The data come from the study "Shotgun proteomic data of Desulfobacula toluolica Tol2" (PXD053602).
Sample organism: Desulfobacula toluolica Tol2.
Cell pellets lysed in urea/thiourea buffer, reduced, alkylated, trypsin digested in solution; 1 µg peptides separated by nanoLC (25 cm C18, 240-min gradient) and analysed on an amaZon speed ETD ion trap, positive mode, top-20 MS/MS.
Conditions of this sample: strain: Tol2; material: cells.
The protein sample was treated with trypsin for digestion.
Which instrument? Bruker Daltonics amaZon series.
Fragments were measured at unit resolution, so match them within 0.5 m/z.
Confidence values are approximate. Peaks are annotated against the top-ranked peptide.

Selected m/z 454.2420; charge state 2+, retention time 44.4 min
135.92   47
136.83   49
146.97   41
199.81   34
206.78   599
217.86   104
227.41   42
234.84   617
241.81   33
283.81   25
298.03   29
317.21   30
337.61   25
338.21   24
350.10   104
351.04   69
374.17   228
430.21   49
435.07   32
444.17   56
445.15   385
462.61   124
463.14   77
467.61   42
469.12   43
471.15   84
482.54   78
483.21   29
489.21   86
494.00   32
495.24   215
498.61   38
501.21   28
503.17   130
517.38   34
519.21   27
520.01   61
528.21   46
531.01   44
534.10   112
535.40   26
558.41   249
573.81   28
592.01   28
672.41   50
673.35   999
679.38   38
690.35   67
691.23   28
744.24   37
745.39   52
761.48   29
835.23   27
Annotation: y(1) +K (146.97), y(2) +A (217.86), y(3) +V (317.21), y(4) +G (374.17), y(6) +LA (558.41), y(7) +D (673.35), b(2) +YA (234.84), b(3) +D (350.10), b(4) +L (463.14), b(5) +A (534.10), b(7) +GV (690.35), b(8) +A (761.48), b(7)-H2O (672.41), a(2) (206.78), b(7) isotope (691.23)
Leading candidate: YADLAGVAK
Assignment confidence: confident
Modified residues: none
Molecular formula: C41H66N10O13
Calculated monoisotopic mass: 906.4811 Da
Error: -12.8 ppm
Matched intensity: 59%
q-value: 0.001
Stretches of unproven order: Y1-A2